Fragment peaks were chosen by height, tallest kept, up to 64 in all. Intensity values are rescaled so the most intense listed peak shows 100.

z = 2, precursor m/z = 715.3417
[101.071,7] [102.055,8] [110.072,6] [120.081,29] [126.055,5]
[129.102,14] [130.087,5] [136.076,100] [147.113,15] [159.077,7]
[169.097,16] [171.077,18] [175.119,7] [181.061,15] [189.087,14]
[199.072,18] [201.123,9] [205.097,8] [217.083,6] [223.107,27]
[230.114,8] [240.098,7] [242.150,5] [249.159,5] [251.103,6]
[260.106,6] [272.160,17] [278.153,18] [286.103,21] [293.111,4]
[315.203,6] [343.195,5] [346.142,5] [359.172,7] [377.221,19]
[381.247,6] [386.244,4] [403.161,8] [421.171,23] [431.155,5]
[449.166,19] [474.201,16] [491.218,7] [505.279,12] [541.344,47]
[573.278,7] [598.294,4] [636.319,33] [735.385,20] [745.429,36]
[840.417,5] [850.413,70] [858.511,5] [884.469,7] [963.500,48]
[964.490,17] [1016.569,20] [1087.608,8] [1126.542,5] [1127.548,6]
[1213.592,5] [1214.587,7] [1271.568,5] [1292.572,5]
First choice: ESSYLDVMQVMK, probability 99%
Modifications: none | Theoretical neutral mass: 1428.6629 Da | Bonds covered: 9 of 11 | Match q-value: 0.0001 | Source protein: Inositol 1,4,5-trisphosphate receptor-interacting protein (Itprip, Q3TNL8) | Taxon: Mus musculus | Neutral mass: 1428.669 Da | Residues whose order the peaks leave open: E1-S2, S3-Y4
Fragment matches: immonium Q 101.071, a1 102.055, y1-H2O 129.102, y1-NH3 130.087, immonium Y 136.076, y1 147.113, a2 189.087, b2-H2O 199.072, b2 217.083, internal-SY-CO 223.107, internal-SY 251.103, internal-MQ 260.106, y2 278.153, b3-H2O 286.103, internal-DVM 346.142, internal-VMQ 359.172, y3 377.221, b4-H2O 449.166, internal-DVMQ 474.201, y4 505.279, y10-H2O²⁺ 598.294, y5 636.319, y6 735.385, y7 850.413, y8 963.500, y10 1213.592, y10 M+1 1214.587

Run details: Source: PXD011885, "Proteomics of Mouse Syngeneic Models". Taxon: Mus musculus. Enzyme used for proteolysis: trypsin. Fragmentation by HCD; spectra measured on Q Exactive.